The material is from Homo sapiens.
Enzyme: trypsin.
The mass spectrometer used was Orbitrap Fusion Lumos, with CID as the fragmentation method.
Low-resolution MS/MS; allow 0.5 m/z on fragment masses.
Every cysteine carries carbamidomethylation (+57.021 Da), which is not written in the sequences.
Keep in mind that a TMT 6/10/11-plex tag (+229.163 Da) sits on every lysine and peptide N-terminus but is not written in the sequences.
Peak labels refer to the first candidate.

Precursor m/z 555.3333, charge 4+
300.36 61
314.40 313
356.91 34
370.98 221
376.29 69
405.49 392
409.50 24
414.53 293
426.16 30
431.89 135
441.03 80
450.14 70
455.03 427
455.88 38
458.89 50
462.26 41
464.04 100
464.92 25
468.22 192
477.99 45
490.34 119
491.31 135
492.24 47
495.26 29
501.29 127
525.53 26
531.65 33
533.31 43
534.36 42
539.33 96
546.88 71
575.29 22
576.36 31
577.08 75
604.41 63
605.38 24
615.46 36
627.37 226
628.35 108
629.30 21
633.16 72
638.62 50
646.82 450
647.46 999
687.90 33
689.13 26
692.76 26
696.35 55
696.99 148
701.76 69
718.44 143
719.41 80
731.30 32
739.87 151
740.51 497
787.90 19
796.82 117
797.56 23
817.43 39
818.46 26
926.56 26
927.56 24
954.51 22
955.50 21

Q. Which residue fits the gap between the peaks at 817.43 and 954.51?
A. The gap amounts to 137.08; the matching residue is histidine (H) at residue mass 137.06.

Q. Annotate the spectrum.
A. 376.29: y1, 491.31: y2, 604.41: y3, 718.44: y4, 817.43: y5, 954.51: y6, 646.82: y9²⁺, 431.89: y9³⁺, 739.87: y11²⁺, 796.82: y12²⁺, 490.34: b2, 627.37: b3, 314.40: b3²⁺, 740.51: b4, 370.98: b4²⁺, 414.53: b5²⁺, 926.56: b6, 464.04: b6²⁺, 468.22: b10³⁺, 501.29: b11³⁺, 539.33: b12³⁺, 492.24: y2 13C, 605.38: y3 13C, 628.35: b3 13C, 719.41: y4 13C, 818.46: y5 13C

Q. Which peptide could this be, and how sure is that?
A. IFHLSVPQIHVNLDK
Confidence: secure

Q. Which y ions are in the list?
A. y1, y2, y3, y4, y5, y6, y9, y11 and y12.